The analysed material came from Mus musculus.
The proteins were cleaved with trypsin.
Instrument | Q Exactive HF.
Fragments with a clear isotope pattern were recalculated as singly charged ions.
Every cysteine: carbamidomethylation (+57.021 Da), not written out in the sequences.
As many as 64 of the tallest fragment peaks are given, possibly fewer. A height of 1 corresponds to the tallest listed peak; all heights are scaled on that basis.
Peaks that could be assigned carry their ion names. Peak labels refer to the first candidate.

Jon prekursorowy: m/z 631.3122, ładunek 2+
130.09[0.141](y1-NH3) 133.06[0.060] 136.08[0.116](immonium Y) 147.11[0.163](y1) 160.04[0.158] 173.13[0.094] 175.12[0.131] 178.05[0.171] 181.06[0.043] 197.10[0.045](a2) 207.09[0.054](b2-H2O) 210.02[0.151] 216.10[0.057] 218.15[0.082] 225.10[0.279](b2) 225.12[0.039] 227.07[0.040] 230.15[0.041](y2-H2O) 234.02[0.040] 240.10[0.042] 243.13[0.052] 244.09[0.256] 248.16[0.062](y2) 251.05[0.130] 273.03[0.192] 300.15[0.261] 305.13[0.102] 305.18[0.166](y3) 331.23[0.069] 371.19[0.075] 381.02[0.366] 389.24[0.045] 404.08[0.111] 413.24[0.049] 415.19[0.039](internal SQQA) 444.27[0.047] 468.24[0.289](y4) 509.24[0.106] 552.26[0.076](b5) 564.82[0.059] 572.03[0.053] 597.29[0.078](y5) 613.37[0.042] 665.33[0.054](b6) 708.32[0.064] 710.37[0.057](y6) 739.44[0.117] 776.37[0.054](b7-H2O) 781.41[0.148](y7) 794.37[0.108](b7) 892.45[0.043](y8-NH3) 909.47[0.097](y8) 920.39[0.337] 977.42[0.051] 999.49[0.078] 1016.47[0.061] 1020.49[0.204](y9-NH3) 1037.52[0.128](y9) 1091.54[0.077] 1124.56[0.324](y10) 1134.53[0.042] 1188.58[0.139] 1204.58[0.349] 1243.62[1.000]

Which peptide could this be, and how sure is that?
HSQQALEYGTK (prob. 99%)

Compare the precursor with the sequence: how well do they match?
The calculated m/z equals 631.3122; accordingly, the error equals 0.0 ppm.

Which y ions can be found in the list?
y1, y2, y3, y4, y5, y6, y7, y8, y9 and y10.

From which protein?
Succinate--CoA ligase [ADP/GDP-forming] subunit alpha, mitochondrial (Suclg1, Q9WUM5), residues 71 to 81.